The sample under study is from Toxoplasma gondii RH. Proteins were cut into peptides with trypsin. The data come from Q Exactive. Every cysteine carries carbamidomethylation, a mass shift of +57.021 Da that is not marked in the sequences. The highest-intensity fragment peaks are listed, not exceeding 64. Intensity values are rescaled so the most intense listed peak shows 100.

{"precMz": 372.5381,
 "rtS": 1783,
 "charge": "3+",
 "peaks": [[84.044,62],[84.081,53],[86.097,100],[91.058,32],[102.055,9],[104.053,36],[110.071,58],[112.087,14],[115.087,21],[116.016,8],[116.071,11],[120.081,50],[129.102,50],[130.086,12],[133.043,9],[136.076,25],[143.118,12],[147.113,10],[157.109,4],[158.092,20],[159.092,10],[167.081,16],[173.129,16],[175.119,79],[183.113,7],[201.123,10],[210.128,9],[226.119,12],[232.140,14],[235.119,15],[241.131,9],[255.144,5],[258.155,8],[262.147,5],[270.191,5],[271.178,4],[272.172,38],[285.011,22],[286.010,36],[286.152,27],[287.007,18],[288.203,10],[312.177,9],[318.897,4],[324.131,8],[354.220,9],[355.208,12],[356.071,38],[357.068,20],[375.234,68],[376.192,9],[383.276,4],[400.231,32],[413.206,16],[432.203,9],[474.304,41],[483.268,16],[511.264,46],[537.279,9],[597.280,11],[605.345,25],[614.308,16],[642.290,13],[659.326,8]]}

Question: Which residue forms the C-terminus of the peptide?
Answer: R, arginine.

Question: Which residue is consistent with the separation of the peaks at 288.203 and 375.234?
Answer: The spacing comes out at 87.031. That corresponds to serine (S), residue mass 87.032.

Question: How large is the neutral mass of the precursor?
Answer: 1114.592 Da, which is the difference m/z − 1.00728 multiplied by 3.

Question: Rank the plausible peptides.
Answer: {"REPQMVSLR": "99%"}

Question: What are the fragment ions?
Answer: 86.097 imm. L/I, 175.119 y1+, 375.234 y3+, 84.044 imm. E-H2O, 511.264 b4+, 474.304 y4+, 104.053 imm. M, 286.152 b2+, 605.345 y5+, 158.092 y1-NH3+, 483.268 a4+, 112.087 imm. R-NH3, 355.208 a3+, 288.203 y2+, 102.055 imm. E, 258.155 a2+, 270.191 y2-H2O+, 157.109 y1-H2O+, 271.178 y2-NH3+

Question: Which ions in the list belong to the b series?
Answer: b2 and b4.

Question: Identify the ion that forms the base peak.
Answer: You are looking at imm. L/I at m/z 86.097, which corresponds to the immonium ion of leucine or isoleucine.

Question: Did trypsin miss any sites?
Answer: 1 (after R1).